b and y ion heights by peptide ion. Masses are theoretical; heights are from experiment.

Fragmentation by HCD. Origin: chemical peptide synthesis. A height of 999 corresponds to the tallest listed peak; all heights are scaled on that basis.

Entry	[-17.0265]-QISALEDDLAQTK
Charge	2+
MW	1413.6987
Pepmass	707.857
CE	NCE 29
> {147.113, 350} "y1"
> {248.160, 320} "y2"
> {312.155, 320} "b3"
> {376.219, 190} "y3"
> {383.193, 759} "b4"
> {447.256, 280} "y4"
> {496.277, 290} "b5"
> {560.340, 140} "y5"
> {625.319, 120} "b6"
> {675.367, 110} "y6"
> {790.394, 579} "y7"
> {919.437, 999} "y8"
> {1032.521, 470} "y9"
> {1103.558, 100} "y10"

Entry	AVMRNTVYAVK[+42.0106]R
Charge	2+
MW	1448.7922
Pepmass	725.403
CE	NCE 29
> {171.113, 210} "b2"
> {175.119, 999} "y1"
> {345.224, 80} "y2"
> {444.293, 60} "y3"
> {458.254, 200} "b4"
> {515.330, 150} "y4"
> {572.297, 60} "b5"
> {574.830, 60} "y9++"
> {640.351, 180} "y10++"
> {678.393, 509} "y5"
> {772.413, 210} "b7"
> {777.462, 220} "y6"
> {878.509, 260} "y7"
> {935.477, 220} "b8"
> {992.552, 669} "y8"
> {1006.514, 380} "b9"
> {1105.582, 569} "b10"
> {1275.688, 659} "b11"

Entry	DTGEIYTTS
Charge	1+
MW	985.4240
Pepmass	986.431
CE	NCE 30
> {207.098, 130} "y2"
> {217.082, 170} "b2"
> {274.103, 80} "b3"
> {308.145, 50} "y3"
> {403.146, 999} "b4"
> {471.209, 90} "y4"
> {516.230, 340} "b5"
> {679.293, 120} "b6"
> {780.341, 20} "b7"

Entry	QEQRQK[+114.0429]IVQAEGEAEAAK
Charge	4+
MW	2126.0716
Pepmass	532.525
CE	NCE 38
> {147.113, 839} "y1"
> {218.150, 779} "y2"
> {245.137, 60} "y5++"
> {258.108, 260} "b2"
> {289.187, 490} "y3"
> {418.230, 310} "y4"
> {456.736, 90} "b6++"
> {489.267, 739} "y5"
> {542.268, 120} "b4"
> {618.309, 230} "y6"
> {670.327, 440} "b5"
> {675.331, 999} "y7"
> {804.373, 240} "y8"
> {875.411, 190} "y9"
> {1025.549, 110} "b7"

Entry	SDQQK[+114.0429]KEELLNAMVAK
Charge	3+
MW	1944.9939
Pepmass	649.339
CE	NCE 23
> {147.113, 170} "y1"
> {203.066, 160} "b2"
> {218.150, 240} "y2"
> {317.218, 100} "y3"
> {331.125, 130} "b3"
> {448.259, 100} "y4"
> {459.183, 130} "b4"
> {479.733, 240} "b7++"
> {519.296, 230} "y5"
> {544.254, 470} "b8++"
> {600.796, 679} "b9++"
> {623.347, 250} "y11++"
> {633.339, 999} "y6"
> {657.338, 579} "b10++"
> {714.360, 90} "b11++"
> {744.416, 270} "y12++"
> {746.423, 969} "y7"
> {749.878, 140} "b12++"
> {808.445, 230} "y13++"
> {815.399, 90} "b13++"
> {829.416, 70} "b6"
> {859.507, 500} "y8"
> {864.933, 170} "b14++"
> {872.475, 190} "y14++"
> {900.451, 130} "b15++"
> {988.550, 160} "y9"
> {1087.501, 80} "b8"
> {1117.592, 80} "y10"

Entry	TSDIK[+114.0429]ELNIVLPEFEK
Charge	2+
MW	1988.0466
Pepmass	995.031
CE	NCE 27
> {147.113, 50} "y1"
> {304.114, 120} "b3"
> {423.224, 120} "y3"
> {649.319, 999} "y5"
> {659.336, 130} "b5"
> {762.403, 420} "y6"
> {786.935, 190} "y12++"
> {843.477, 70} "y13++"
> {861.472, 300} "y7"
> {901.463, 140} "b7"
> {974.556, 140} "y8"
> {1088.599, 260} "y9"
> {1128.589, 220} "b9"
> {1201.683, 180} "y10"
> {1227.658, 150} "b10"
> {1330.725, 280} "y11"
> {1340.742, 260} "b11"